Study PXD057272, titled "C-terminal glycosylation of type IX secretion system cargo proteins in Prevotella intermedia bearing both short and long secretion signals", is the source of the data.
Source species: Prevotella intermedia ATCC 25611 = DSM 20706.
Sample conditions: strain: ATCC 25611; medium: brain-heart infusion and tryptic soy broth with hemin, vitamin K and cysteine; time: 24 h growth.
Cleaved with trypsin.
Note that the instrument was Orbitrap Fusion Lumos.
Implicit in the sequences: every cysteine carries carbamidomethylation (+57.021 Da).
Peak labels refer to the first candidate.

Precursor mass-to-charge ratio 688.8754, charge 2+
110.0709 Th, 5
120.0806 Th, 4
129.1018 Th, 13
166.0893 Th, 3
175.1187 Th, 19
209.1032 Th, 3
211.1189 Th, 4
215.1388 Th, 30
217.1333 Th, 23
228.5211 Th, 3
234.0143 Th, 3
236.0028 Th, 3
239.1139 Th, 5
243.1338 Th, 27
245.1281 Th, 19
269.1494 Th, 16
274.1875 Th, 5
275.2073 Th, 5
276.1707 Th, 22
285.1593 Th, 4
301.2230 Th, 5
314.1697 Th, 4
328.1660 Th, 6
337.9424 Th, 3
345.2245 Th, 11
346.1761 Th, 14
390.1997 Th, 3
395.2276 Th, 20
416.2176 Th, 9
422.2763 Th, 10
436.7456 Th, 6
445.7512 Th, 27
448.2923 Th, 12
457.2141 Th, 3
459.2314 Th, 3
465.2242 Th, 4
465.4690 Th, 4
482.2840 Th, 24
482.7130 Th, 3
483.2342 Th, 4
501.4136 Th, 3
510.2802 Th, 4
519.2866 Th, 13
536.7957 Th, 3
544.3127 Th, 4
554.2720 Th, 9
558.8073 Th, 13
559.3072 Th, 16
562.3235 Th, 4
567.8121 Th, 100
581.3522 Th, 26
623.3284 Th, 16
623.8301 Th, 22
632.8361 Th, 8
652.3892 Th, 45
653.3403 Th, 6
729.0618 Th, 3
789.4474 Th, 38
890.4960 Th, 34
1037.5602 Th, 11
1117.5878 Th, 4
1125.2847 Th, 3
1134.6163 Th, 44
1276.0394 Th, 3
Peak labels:
| m/z | ion |
|---|---|
| 110.0709 | imm. H |
| 120.0806 | imm. F |
| 175.1187 | y1 |
| 209.1032 | internal HA |
| 211.1189 | internal TH-CO |
| 215.1388 | a2 |
| 217.1333 | internal PF-CO |
| 239.1139 | internal TH |
| 243.1338 | b2 |
| 245.1281 | internal PF |
| 274.1875 | y2 |
| 328.1660 | internal PFT-H2O |
| 345.2245 | y3 |
| 346.1761 | internal PFT |
| 395.2276 | y7^2 |
| 436.7456 | y8-H2O^2 |
| 445.7512 | y8^2 |
| 482.2840 | y4 |
| 483.2342 | internal PFTH |
| 510.2802 | y9-H2O^2 |
| 519.2866 | y9^2 |
| 554.2720 | internal PFTHA |
| 558.8073 | y10-H2O^2 |
| 559.3072 | y10-H2O^2+i |
| 567.8121 | y10^2 |
| 581.3522 | y5 |
| 623.3284 | y11-H2O^2 |
| 623.8301 | y11-H2O^2+i |
| 652.3892 | y6 |
| 653.3403 | internal PFTHAV |
| 789.4474 | y7 |
| 890.4960 | y8 |
| 1037.5602 | y9 |
| 1117.5878 | y10-NH3 |
| 1134.6163 | y10 |
Sequence: IEPFTHAVHAVR, probability 0.99
PTMs: none
Elemental formula: C63H97N19O16
Monoisotopic mass: 1375.7361 Da
Precursor mass error: +0.1 ppm
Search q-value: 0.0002
Neutral mass: 1375.736 Da
Stretches of unproven order: I1-E2